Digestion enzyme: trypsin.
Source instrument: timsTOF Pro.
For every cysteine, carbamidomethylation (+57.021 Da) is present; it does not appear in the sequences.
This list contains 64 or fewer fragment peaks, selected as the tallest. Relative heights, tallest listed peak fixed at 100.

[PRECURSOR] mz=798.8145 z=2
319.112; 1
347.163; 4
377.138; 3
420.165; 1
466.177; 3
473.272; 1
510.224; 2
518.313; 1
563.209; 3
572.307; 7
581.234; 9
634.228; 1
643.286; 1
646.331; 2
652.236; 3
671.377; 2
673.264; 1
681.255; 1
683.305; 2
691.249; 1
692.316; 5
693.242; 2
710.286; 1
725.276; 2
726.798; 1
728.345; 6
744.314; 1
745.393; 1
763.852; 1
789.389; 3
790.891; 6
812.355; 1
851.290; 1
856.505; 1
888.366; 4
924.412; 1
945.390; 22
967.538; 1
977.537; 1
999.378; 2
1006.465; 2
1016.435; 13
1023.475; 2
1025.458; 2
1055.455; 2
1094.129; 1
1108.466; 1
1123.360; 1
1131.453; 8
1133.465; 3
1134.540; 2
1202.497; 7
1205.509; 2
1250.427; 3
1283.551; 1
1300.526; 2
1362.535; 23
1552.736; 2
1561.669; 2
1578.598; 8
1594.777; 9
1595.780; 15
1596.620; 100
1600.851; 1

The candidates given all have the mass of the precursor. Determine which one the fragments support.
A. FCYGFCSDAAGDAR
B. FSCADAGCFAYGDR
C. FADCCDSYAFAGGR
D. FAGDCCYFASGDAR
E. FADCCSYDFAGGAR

B, i.e. FSCADAGCFAYGDR.

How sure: very high, 99%
Peak annotations: {"y3": 347.163, "y4": 510.224, "y6": 728.345, "y7": 888.366, "y8": 945.390, "y9": 1016.435, "y10": 1131.453, "y11": 1202.497, "y12": 1362.535, "y13^2+": 725.276, "b4": 466.177, "b6": 652.236, "b6-H2O": 634.228, "b7-H2O": 691.249, "b8-H2O": 851.290, "precursor": 1596.620}